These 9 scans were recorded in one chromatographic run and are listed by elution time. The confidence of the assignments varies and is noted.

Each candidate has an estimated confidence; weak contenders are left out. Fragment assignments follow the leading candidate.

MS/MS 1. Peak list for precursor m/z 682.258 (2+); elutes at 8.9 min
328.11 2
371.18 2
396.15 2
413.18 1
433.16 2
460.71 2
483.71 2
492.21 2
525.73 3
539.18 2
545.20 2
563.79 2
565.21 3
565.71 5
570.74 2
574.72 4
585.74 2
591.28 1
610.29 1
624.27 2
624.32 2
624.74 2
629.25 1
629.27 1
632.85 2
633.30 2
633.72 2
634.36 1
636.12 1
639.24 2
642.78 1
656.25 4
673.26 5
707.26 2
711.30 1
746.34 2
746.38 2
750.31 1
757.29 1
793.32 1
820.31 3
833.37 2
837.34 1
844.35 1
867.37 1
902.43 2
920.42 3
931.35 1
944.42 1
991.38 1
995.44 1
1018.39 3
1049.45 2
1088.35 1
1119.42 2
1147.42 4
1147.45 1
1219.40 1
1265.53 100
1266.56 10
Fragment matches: 707.26 [y5], 931.35 [y7], 1018.39 [y8], 1147.42 [y9], 433.16 [b4], 820.31 [b7], 1088.35 [b9], 746.34 [y6-H3PO4], 833.37 [y7-H3PO4], 920.42 [y8-H3PO4], 460.71 [y8-H3PO4++], 1049.45 [y9-H3PO4], 565.21 [y9-H2O++], 565.71 [y9-NH3++], 328.11 [b3-H2O], 639.24 [b6-H2O], 1119.42 [b10-H3PO4], 673.26 [precursor-H2O++]
Likeliest peptide: SEESSHYS[Phospho]TEK (prob. 0.60); or SEESSHYST[Phospho]EK (prob. 0.35)
Same sequence; the site is what is uncertain.
Protein: Double-stranded RNA-specific adenosine deaminase (ADAR, P55265)

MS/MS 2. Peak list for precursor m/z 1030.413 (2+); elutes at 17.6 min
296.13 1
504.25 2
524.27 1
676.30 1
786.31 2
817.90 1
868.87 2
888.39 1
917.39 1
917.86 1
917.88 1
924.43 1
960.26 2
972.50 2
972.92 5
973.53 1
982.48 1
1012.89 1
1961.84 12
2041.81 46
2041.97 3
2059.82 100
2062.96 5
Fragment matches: -
Likeliest peptide: no peptide assigned

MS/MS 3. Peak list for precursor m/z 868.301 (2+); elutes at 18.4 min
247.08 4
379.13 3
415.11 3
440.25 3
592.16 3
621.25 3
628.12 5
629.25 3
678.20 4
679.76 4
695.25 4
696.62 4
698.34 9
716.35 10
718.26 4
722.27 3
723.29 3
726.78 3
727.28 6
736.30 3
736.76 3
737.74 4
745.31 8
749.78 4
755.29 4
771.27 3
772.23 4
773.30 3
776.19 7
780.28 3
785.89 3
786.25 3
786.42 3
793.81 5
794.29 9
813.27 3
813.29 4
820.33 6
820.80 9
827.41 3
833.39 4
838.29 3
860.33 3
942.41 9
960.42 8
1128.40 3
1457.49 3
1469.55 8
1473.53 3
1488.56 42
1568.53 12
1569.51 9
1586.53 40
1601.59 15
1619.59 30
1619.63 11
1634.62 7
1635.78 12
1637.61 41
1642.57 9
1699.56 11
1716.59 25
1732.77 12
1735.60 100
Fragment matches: 379.13 [y3], 776.19 [y6], 716.35 [b6], 960.42 [b8], 736.76 [b12++], 1586.53 [b13], 592.16 [y5-NH3], 678.20 [y6-H3PO4], 440.25 [b4-H2O], 698.34 [b6-H2O], 942.41 [b8-H2O], 1488.56 [b13-H3PO4], 1568.53 [b13-H2O], 1569.51 [b13-NH3], 1735.60 [precursor]
Likeliest peptide: ESLKEEDES[Phospho]DDDNM (prob. 0.90)
Protein: Proteasome subunit alpha type-3 (PSMA3, P25788)

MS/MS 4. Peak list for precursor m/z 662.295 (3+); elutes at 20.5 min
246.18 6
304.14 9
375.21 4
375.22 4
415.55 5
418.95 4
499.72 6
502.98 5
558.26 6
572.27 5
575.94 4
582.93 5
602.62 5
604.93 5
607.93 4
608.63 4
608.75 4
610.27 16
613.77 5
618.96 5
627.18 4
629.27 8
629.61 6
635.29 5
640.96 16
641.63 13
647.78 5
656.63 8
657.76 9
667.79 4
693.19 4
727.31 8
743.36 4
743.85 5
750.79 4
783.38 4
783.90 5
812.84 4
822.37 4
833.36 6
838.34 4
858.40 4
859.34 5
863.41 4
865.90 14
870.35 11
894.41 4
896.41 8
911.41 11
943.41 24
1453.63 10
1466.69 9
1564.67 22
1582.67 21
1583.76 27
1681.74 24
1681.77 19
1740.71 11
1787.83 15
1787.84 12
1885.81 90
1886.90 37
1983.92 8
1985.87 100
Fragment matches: 246.18 [y2], 1453.63 [y12], 727.31 [y12++], 1582.67 [y13], 1681.74 [y14], 610.27 [y15+++], 1885.81 [y16], 943.41 [y16++], 629.27 [y16+++], 304.14 [b3], 812.84 [b14++], 870.35 [b15++], 667.79 [y11-H2O++], 1564.67 [y13-H2O], 1583.76 [y14-H3PO4], 865.90 [y15-H3PO4++], 1787.83 [y16-H3PO4], 894.41 [y16-H3PO4++], 911.41 [y16-CH4SO++], 640.96 [precursor-CH4SO+++], 656.63 [precursor-NH3+++]
Likeliest peptide: VGM[Oxidation]VETNS[Phospho]QDRPVDDVK (prob. 0.75); or VGM[Oxidation]VET[Phospho]NSQDRPVDDVK (prob. 0.15)
Same sequence; the site is what is uncertain.
Protein: Peptidyl-prolyl cis-trans isomerase-like 1 (PPIL1, Q9Y3C6)

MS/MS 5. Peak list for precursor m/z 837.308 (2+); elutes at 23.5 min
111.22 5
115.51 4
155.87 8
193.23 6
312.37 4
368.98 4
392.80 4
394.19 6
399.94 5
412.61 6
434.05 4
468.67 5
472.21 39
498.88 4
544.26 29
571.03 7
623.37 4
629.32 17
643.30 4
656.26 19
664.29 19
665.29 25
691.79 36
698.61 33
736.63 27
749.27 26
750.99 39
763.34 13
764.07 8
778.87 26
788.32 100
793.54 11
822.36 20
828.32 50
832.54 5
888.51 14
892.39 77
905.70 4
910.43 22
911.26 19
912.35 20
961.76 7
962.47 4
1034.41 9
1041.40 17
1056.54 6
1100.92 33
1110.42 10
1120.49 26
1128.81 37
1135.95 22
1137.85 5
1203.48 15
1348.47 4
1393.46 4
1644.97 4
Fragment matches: 664.29 [y6], 763.34 [y7], 892.39 [y8], 1120.49 [y10], 911.26 [b7], 912.35 [b8-H3PO4], 1041.40 [b9-H3PO4], 788.32 [precursor-H3PO4++], 828.32 [precursor-H2O++]
Likeliest peptide: [Acetyl]-S[Phospho]DNDDIEVESDADK (prob. 0.90)
Protein: Isoform 2 of Protein max (MAX, P61244-2)

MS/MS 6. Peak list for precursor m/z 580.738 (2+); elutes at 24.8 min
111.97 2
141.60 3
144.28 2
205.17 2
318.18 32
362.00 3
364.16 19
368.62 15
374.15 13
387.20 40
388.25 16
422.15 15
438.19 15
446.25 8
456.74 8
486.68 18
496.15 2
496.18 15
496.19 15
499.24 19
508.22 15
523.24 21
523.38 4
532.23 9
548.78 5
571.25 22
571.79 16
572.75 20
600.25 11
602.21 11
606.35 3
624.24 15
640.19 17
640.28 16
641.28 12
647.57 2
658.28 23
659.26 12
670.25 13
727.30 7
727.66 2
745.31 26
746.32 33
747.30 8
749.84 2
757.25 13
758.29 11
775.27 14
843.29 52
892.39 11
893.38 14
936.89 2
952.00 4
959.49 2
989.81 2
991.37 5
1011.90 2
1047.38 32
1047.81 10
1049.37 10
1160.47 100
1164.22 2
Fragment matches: 387.20 [y3], 843.29 [y7], 422.15 [y7++], 1047.38 [y9], 318.18 [b3], 571.25 [y5-H3PO4], 658.28 [y6-H3PO4], 745.31 [y7-H3PO4], 892.39 [y8-H3PO4], 486.68 [y8-H2O++], 1160.47 [precursor]
Likeliest peptide: LGFSSS[Phospho]DPDR (prob. 0.85)
Protein: DDB1- and CUL4-associated factor 1 (DCAF1, Q9Y4B6)

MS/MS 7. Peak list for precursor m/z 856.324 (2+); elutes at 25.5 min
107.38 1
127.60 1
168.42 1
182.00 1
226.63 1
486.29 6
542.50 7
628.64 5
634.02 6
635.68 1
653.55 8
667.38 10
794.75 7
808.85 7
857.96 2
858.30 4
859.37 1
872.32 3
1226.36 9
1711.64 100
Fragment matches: 486.29 [y4], 1226.36 [b9], 1711.64 [precursor]
Likeliest peptide: RS[Phospho]C[Carbamidomethyl]FESS[Phospho]PDPELK (prob. 0.25); or RSC[Carbamidomethyl]FES[Phospho]S[Phospho]PDPELK (prob. 0.25); or RS[Phospho]C[Carbamidomethyl]FES[Phospho]SPDPELK (prob. 0.10)
Same sequence; the site is what is uncertain.

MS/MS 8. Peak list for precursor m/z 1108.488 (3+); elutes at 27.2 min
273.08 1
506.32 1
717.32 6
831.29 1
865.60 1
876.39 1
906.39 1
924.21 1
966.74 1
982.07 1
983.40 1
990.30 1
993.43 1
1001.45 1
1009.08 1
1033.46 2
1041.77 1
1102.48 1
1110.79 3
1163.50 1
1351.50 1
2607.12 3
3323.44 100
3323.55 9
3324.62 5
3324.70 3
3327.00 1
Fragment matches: 906.39 [y17++], 2607.12 [y26], 1041.77 [y30+++], 717.32 [b6], 983.40 [b9-NH3], 1102.48 [precursor-H2O+++], 3323.44 [precursor]
Likeliest peptide: SIVEC[Carbamidomethyl]QPDASATPGVGTADS[Phospho]PAAPTDSRDDQK (prob. 0.25); or SIVEC[Carbamidomethyl]QPDASATPGVGTADSPAAPTDS[Phospho]RDDQK (prob. 0.20); or SIVEC[Carbamidomethyl]QPDASATPGVGTADSPAAPT[Phospho]DSRDDQK (prob. 0.10)
Same sequence; the site is what is uncertain.

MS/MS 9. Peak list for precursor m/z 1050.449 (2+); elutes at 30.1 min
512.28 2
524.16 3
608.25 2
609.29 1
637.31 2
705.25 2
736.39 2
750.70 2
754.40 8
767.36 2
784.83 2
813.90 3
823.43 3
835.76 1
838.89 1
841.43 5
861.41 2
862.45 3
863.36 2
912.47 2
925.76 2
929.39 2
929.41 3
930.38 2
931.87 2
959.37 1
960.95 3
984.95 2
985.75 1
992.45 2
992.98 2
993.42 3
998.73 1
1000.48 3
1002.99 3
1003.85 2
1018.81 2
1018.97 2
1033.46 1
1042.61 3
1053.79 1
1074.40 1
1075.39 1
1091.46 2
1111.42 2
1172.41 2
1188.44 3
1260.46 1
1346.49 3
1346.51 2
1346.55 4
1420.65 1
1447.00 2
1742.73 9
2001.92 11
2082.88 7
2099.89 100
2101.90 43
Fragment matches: 959.37 [y8], 1074.40 [y9], 1188.44 [y10], 1346.51 [y12], 1742.73 [y16], 929.39 [y17++], 754.40 [b7], 841.43 [b8], 912.47 [b9], 863.36 [y16-NH3++], 637.31 [b6-H2O], 736.39 [b7-H2O], 823.43 [b8-H2O], 2099.89 [precursor], 1075.39 [y9 isotope]
Likeliest peptide: ELDPSLVSANDS[Phospho]PSGM[Oxidation]QTR (prob. 0.60); or ELDPSLVSANDSPS[Phospho]GM[Oxidation]QTR (prob. 0.15); or ELDPSLVSANDSPSGM[Oxidation]QT[Phospho]R (prob. 0.10)
Same sequence; the site is what is uncertain.
Protein: Telomere-associated protein RIF1 (RIF1, Q5UIP0)

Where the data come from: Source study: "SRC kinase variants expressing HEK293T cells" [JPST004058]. Origin (species): Homo sapiens. Sample details: strain: HEK293T; material: cell lysate; extract: TiO2 phosphopeptide enrichment. Proteins were subjected to digestion with trypsin.